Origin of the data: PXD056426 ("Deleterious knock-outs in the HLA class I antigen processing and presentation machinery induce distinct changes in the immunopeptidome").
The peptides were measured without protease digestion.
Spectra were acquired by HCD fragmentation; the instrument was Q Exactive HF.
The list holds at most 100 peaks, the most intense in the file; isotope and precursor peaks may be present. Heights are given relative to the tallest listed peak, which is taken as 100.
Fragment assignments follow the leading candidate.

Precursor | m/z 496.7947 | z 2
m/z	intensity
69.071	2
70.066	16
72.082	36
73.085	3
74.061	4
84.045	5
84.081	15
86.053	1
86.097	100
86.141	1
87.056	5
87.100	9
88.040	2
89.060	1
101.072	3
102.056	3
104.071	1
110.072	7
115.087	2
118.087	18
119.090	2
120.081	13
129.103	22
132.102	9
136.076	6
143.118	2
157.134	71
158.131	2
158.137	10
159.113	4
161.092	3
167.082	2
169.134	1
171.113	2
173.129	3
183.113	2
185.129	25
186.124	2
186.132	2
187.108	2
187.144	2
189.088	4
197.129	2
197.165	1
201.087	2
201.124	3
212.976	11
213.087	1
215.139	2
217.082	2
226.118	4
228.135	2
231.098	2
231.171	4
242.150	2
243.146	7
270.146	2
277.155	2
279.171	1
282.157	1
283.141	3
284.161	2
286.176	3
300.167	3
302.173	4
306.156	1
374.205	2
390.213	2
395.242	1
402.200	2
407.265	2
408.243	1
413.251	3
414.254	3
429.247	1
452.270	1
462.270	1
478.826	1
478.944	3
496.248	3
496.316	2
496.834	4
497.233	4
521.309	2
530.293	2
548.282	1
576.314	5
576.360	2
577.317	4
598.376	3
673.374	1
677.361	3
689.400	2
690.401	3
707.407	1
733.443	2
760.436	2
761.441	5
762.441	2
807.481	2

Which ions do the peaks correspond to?
Imm-V (72.08), Imm-V iso1 (73.09), Imm-T (74.06), Imm-K-NH3 (84.08), Imm-L/I (86.10), Imm-N (87.06), Imm-L/I iso1 (87.10), Imm-F (120.08), y1+ (132.10), a2+ (157.13), a2+ iso1 (158.14), int. SV-CO (159.11), int. TS-CO (161.09), b2+ (185.13), b2+ iso1 (186.13), int. SV (187.11), int. LT-CO (187.14), int. TS (189.09), int. LT-H2O (197.13), int. LT (215.14), int. NK (243.15), y2+ (279.17), int. LTS-H2O (284.16), b3+ (286.18), int. LTS (302.17), int. NKF (390.21), int. TSVN (402.20), y3+ (407.27), int. SVNK (429.25), y8-H2O++ (452.27), y4+ (521.31), y6-H2O+ (689.40), y6+ (707.41)

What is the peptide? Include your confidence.
ALTSVNKFL [very strong, 99%]

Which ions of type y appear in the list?
y1, y2, y3, y4 and y6.

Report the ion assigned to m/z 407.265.
The ion at m/z 407.265 is y3+, corresponding to the last 3 residues (KFL), charge 1+.

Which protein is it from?
Golgi-specific brefeldin A-resistance guanine nucleotide exchange factor 1 (GBF1, Q92538), residues 85 to 93.